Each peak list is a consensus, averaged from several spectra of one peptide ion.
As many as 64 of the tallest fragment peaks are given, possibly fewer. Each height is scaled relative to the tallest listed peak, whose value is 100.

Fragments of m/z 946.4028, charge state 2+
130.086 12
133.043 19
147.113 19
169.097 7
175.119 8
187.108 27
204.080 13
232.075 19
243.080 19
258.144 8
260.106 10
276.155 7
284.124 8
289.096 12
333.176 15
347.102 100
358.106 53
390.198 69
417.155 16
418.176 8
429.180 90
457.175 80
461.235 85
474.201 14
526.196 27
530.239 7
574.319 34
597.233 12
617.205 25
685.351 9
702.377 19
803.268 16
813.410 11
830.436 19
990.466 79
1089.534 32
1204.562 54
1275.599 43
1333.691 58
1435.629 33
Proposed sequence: Q(pyro)MDVC(cam)ADVC(cam)QQIAGGEK (near certain)
Mods: cyclisation to pyroglutamate on Q1, carbamidomethylation on C5 and carbamidomethylation on C9; Formula: C75H122N22O29S3; Intensity explained: 86%; Protein's organism: Escherichia coli
Fragment matches:
y1-NH3: 130.086
C(cam) immonium: 133.043
y1: 147.113
internal-C(cam)A-CO: 204.080
internal-C(cam)A: 232.075
b2: 243.080
y2-H2O: 258.144
internal-VC(cam): 260.106
y2: 276.155
internal-C(cam)Q: 289.096
y3: 333.176
internal-C(cam)AD: 347.102
b3: 358.106
y4: 390.198
internal-C(cam)QQ: 417.155
a4: 429.180
b4: 457.175
y5: 461.235
internal-C(cam)QQI: 530.239
y6: 574.319
b5: 617.205
y7-NH3: 685.351
y7: 702.377
b7: 803.268
y8-NH3: 813.410
y8: 830.436
y9: 990.466
y10: 1089.534
y11: 1204.562
y12: 1275.599
y13: 1435.629

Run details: The sample was sourced from Escherichia coli. MS2 fragmentation method: HCD.